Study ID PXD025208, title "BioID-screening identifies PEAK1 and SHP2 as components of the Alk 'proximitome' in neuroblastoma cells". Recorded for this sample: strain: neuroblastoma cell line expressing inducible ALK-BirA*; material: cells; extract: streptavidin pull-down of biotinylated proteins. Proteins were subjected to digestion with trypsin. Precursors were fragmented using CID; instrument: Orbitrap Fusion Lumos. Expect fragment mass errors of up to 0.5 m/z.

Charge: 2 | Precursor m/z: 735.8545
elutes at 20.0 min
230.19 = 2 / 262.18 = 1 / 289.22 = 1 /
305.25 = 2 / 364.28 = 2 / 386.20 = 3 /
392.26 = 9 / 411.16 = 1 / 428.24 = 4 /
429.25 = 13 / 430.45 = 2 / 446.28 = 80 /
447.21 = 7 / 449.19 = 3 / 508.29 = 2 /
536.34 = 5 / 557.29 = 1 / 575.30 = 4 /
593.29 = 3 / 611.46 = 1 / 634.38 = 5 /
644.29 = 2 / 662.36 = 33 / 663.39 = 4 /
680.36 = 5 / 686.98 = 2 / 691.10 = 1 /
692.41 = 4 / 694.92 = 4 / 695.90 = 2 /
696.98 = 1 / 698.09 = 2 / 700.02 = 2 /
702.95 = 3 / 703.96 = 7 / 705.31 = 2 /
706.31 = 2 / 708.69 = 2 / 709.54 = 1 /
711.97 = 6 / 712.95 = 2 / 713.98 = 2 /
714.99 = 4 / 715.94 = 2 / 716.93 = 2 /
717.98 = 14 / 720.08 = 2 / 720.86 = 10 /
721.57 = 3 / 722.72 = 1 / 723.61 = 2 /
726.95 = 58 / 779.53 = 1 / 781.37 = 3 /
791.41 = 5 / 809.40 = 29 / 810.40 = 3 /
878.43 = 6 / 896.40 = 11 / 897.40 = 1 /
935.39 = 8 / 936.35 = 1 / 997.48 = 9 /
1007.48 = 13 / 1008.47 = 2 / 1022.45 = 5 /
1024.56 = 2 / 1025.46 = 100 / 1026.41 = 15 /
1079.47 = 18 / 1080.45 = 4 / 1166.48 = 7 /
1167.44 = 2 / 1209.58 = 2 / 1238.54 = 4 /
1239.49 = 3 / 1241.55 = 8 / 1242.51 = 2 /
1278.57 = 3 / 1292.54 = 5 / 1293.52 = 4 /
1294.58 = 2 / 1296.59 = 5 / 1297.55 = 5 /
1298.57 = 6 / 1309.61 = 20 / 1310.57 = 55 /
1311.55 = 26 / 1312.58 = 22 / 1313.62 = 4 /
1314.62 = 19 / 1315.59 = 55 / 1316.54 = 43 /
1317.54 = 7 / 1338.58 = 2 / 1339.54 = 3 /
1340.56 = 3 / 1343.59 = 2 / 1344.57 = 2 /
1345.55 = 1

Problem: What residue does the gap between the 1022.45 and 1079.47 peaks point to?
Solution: That is a gap of 57.02, so it matches glycine (G) (residue mass 57.02).

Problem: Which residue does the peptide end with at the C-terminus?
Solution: Residue: arginine (R).

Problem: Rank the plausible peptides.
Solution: (+304.21)-SGSGSESEPSSR
Match confidence: 0.99

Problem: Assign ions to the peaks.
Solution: 262.18 -> y2 | 392.26 -> b1 | 428.24 -> y4-H2O | 429.25 -> y4-NH3 | 430.45 -> y4-NH3 isotope | 446.28 -> y4 | 447.21 -> y4 isotope | 449.19 -> b2 | 536.34 -> b3 | 593.29 -> b4 | 662.36 -> y6 | 663.39 -> y6 isotope | 680.36 -> b5 | 726.95 -> parent-H2O^2 | 781.37 -> a6 | 809.40 -> b6 | 810.40 -> b6 isotope | 896.40 -> b7 | 897.40 -> b7 isotope | 935.39 -> y9 | 936.35 -> y9 isotope | 997.48 -> a8 | 1007.48 -> b8-H2O | 1008.47 -> b8-H2O isotope | 1022.45 -> y10 | 1025.46 -> b8 | 1026.41 -> b8 isotope | 1079.47 -> y11 | 1080.45 -> y11 isotope | 1209.58 -> b10 | 1278.57 -> b11-H2O | 1296.59 -> b11 | 1297.55 -> b11 isotope

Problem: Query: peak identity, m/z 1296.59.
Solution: The peak at m/z 1296.59 belongs to b11, i.e. the first 11 residues (SGSGSESEPSS), charge 1+.